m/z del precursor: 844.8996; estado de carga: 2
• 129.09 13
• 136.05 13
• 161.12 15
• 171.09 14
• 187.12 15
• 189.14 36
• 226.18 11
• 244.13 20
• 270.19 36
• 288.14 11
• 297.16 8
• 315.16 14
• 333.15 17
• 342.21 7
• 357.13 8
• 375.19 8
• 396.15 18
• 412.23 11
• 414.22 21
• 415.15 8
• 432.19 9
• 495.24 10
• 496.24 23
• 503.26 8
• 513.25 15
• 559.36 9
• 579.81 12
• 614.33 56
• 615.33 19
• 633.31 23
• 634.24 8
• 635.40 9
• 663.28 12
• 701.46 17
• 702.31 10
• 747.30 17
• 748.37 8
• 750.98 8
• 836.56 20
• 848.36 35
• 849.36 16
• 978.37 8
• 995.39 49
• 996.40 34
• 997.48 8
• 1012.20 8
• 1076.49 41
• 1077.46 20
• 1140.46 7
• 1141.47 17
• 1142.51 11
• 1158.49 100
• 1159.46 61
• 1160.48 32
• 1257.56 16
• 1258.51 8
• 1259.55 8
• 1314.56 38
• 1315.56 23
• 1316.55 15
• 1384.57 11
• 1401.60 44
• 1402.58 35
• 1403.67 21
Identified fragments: 333.15 y3 +GEK, 496.24 y4 +Y, 633.31 y5 +H, 747.30 y6 +N, 848.36 y7 +T, 995.39 y8 +F, 1158.49 y9 +Y, 579.81 y9²⁺, 1257.56 y10 +V, 1314.56 y11 +G, 1401.60 y12 +S, 701.46 y12²⁺, 750.98 y13²⁺ +V, 189.14 b2 +TS, 288.14 b3 +V, 375.19 b4 +S, 432.19 b5 +G, 129.09 y1-H2O, 315.16 y3-H2O, 978.37 y8-NH3, 1140.46 y9-H2O, 1141.47 y9-NH3, 1384.57 y12-NH3, 171.09 b2-H2O, 270.19 b3-H2O, 357.13 b4-H2O, 414.22 b5-H2O, 513.25 b6-H2O, 161.12 a2, 503.26 a6, 136.05 immonium Y, 634.24 y5 M+1, 748.37 y6 M+1, 849.36 y7 M+1, 996.40 y8 M+1, 1142.51 y9-NH3 M+1, 1159.46 y9 M+1, 1258.51 y10 M+1, 1315.56 y11 M+1, 1402.58 y12 M+1
Hits:
1. TSVSGVYFTNHYGEK (0.99)
Molecular formula: C76H109N19O25; Calculated monoisotopic mass: 1687.7842 Da; Mass error: +0.3 ppm; Explained intensity: 69%; Cleavages seen: 11 of 14; Protein match: TRPM8 channel-associated factor homolog (LOC108711268, A0A1L8GZZ1); Protein's organism: Xenopus laevis; Residues the ladder does not order: T1-S2, G13-K15

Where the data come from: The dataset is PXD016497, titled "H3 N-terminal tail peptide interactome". The sample material stems from Xenopus laevis. Sample details: material: egg extract; extract: biotinylated H3.3 N-terminal tail peptide pull-down, streptavidin beads. The digest was prepared with trypsin. Spectra were acquired by HCD fragmentation; the instrument was Orbitrap Fusion. Fragment m/z values are accurate only to about 0.5.